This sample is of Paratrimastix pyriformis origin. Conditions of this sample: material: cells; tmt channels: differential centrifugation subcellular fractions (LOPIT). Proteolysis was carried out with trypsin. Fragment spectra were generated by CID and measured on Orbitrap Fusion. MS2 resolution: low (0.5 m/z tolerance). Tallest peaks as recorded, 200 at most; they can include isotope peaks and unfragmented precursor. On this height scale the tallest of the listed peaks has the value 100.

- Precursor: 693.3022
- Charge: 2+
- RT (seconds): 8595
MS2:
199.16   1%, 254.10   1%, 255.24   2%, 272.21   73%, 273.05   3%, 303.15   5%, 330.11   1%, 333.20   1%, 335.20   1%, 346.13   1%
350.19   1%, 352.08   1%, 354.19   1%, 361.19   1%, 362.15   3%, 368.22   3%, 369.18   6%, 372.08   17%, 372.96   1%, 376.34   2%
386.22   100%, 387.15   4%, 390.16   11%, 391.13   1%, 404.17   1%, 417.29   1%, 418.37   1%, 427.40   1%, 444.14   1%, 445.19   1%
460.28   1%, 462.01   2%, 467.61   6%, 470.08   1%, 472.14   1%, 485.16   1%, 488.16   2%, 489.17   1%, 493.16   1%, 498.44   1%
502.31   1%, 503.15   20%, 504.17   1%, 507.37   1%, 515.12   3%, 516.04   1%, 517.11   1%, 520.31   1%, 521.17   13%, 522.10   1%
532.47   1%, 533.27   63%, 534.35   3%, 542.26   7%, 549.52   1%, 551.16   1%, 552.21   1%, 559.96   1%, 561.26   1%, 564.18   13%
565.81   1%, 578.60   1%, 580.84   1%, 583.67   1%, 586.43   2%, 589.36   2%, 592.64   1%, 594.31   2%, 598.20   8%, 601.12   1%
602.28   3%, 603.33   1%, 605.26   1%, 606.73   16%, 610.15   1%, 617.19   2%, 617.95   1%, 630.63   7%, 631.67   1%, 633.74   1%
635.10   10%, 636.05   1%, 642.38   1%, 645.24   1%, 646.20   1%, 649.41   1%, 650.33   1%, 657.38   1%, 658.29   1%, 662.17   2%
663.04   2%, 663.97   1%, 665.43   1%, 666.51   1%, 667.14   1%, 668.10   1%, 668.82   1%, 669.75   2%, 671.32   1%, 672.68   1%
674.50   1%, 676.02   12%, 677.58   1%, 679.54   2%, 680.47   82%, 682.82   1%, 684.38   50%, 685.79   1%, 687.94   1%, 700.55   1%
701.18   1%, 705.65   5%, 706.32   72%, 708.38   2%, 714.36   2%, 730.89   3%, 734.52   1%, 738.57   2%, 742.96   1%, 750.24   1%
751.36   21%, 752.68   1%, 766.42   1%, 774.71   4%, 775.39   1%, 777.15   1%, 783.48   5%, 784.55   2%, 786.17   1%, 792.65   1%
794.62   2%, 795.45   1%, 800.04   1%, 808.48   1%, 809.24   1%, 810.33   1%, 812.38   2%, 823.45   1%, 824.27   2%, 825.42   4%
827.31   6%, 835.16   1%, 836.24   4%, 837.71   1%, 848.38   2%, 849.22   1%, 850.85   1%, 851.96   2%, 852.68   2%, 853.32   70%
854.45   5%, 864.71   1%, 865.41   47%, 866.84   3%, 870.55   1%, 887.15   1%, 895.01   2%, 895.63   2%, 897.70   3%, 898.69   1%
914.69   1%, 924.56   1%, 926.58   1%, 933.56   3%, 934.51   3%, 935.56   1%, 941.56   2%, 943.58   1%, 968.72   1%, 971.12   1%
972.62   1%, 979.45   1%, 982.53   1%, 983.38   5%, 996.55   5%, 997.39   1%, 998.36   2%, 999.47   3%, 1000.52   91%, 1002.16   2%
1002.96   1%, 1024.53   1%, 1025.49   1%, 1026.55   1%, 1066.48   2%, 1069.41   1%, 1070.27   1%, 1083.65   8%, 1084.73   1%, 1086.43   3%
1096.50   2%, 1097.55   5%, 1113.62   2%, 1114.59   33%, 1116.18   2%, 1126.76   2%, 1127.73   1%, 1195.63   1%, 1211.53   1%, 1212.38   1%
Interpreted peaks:
- y2 +PR, 272.21
- y3 +N, 386.22
- y4 +F, 533.27
- y5 +F, 680.47
- y6 +A, 751.36
- y7 +N, 865.41
- y8 +M, 996.55
- y9 +S, 1083.65
- y9++, 542.26
- y10++ +E, 606.73
- b2 +(+42.01)-ME, 303.15
- b3 +S, 390.16
- b4 +M, 521.17
- b5 +N, 635.10
- b6 +A, 706.32
- b7 +F, 853.32
- b8 +F, 1000.52
- b9 +N, 1114.59
- y2-NH3, 255.24
- y3-H2O, 368.22
- y3-NH3, 369.18
- y7-NH3, 848.38
- y9-NH3, 1066.48
- b3-H2O, 372.08
- b4-H2O, 503.15
- b5-H2O, 617.19
- b7-NH3, 836.24
- b8-NH3, 983.38
- a3, 362.15
- a7, 825.42
- a9, 1086.43
- prec-H2O++, 684.38
- b3-H2O M+1, 372.96
- y3 M+1, 387.15
- b3 M+1, 391.13
- b4-H2O M+1, 504.17
- b4 M+1, 522.10
- y4 M+1, 534.35
- b5 M+1, 636.05
- y7-NH3 M+1, 849.22
- b7 M+1, 854.45
- y8 M+1, 997.39
- y9 M+1, 1084.73
What it could be:
1. (+42.01)-MESMNAFFNPR (0.99)
Elemental formula: C60H88N16O18S2 | Matched intensity: 77% | From protein: Acetyl-CoA synthetase (PAPYR_6378, A0ABQ8UIG0) | Location: 1-11 | Protein's organism: Paratrimastix pyriformis | Residues the ladder does not order: P10-R11